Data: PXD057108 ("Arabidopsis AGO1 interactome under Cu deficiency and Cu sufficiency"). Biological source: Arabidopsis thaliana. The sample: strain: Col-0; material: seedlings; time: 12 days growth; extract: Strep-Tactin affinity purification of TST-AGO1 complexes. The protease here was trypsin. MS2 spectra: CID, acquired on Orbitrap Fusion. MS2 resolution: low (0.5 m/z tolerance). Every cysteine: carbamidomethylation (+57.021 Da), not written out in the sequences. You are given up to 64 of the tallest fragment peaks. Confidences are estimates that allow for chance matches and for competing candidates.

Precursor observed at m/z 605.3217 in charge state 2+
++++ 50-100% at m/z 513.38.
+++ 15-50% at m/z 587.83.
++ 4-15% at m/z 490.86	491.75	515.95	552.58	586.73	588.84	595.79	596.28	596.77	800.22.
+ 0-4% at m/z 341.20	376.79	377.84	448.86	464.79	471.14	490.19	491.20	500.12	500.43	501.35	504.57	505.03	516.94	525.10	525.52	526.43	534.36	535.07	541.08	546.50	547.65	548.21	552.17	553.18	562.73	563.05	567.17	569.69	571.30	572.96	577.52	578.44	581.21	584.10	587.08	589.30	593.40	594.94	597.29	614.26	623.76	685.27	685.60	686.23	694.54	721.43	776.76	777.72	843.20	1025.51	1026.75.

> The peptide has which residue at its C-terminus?
R (arginine).

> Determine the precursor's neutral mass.
Subtract 1.00728 from the m/z and multiply the result by 2: 1208.629 Da.

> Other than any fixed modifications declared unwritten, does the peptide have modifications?
No, nothing to report.

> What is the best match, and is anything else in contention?
1. ALPKDANPGGGGR, 0.99

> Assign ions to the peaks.
464.79 is y10^2; 500.12 is y6; 513.38 is y11^2; 525.10 is b5; 569.69 is y12^2; 800.22 is y9; 1025.51 is y11

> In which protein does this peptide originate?
Heterogeneous nuclear ribonucleoprotein 1 (RNP1, Q8W034), residues 185 to 197; the same sequence is also encoded elsewhere (other genes: 2).

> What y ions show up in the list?
y6, y9, y10, y11 and y12.